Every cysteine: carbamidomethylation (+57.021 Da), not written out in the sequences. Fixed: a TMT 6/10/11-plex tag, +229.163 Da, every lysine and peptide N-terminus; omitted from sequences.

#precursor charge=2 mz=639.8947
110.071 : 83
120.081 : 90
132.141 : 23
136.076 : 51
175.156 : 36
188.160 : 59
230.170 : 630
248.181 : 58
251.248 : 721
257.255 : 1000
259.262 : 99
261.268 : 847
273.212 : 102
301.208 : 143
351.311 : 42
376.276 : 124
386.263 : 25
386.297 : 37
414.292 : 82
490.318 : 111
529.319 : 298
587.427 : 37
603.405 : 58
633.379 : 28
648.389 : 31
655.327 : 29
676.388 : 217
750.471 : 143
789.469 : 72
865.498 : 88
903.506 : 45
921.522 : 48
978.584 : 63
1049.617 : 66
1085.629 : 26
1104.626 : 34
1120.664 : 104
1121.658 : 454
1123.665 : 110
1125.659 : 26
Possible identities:
- AIDFINK (99%)
Modifications: only the fixed ones | Molecular formula: C54[13C]8H101N11[15N]2O15 | Calculated mass: 1277.7749 Da | Share of listed intensity explained: 37% | From protein: Metabotropic glutamate receptor 6/7/8 (MGAL_10B050095, A0A8B6C0J2) | Protein positions: 95-101 | Observed mass: 1277.775 Da | Residues whose order the peaks leave open: none
Fragment matches:
  120.081 immonium F
  230.170 intact tag
  273.212 a1
  301.208 b1
  376.276 y1
  386.297 a2
  414.292 b2
  490.318 y2
  529.319 b3
  603.405 y3
  648.389 a4
  676.388 b4
  750.471 y4
  789.469 b5
  865.498 y5
  903.506 b6
  978.584 y6

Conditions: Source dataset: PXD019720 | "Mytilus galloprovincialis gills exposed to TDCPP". The sample comes from Mytilus galloprovincialis. Sample details: run type: fraction series; material: gills; mixed conditions: control, solvent control (acetone) and TDCPP 10 µg/L at 7 and 28 days; extract: high pH reversed-phase peptide fraction; fraction: fraction 6. The proteins were cleaved with trypsin. Acquisition instrument: LTQ Orbitrap Elite.